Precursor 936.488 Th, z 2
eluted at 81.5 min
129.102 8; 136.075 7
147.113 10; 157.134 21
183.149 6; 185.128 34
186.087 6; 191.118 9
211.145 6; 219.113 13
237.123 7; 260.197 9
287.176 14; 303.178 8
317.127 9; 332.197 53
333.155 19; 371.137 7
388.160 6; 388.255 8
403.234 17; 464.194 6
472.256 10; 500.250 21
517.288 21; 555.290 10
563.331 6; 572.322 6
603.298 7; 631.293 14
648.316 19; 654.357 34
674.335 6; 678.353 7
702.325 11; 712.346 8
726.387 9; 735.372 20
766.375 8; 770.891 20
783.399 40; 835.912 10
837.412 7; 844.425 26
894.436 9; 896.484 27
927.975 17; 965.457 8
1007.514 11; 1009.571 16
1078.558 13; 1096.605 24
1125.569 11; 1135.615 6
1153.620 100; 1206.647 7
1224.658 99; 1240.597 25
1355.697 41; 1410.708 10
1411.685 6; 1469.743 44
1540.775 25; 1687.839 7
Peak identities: 147.113 y1, 260.197 y2, 388.255 y3, 654.357 y5, 783.399 y6, 896.484 y7, 1009.571 y8, 1096.605 y9, 1153.620 y10, 1224.658 y11, 1469.743 y13, 735.372 y13++, 1540.775 y14, 770.891 y14++, 1687.839 y15, 844.425 y15++, 185.128 b2, 332.197 b3, 403.234 b4, 648.316 b6, 129.102 y1-H2O, 766.375 y6-NH3, 1135.615 y10-H2O, 1206.647 y11-H2O, 835.912 y15-NH3++, 500.250 b5-NH3, 631.293 b6-NH3, 702.325 b7-NH3, 157.134 a2, 927.975 p-NH3++, 186.087 internal AN, 191.118 internal FA-CO, 219.113 internal FA, 317.127 internal ANM, 333.155 internal FAN, 464.194 internal FANM
Rank 1: ALFANMAGSLIEHEQIK [almost certain]
PTMs: none; Chemical formula: C83H134N22O25S; Theoretical neutral mass: 1870.9611 Da; Bond coverage: 13 of 16; Protein match: Large ribosomal subunit protein bL17 (rplQ, A1B053); Position in protein: 19-35; Organism: Paracoccus denitrificans; Measured neutral mass: 1870.961 Da

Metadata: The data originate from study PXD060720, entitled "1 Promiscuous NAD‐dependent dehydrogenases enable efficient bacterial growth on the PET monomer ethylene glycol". Sample: Paracoccus denitrificans SD1. The proteins had been digested by trypsin. Spectra from Orbitrap Exploris 480, fragmentation method HCD.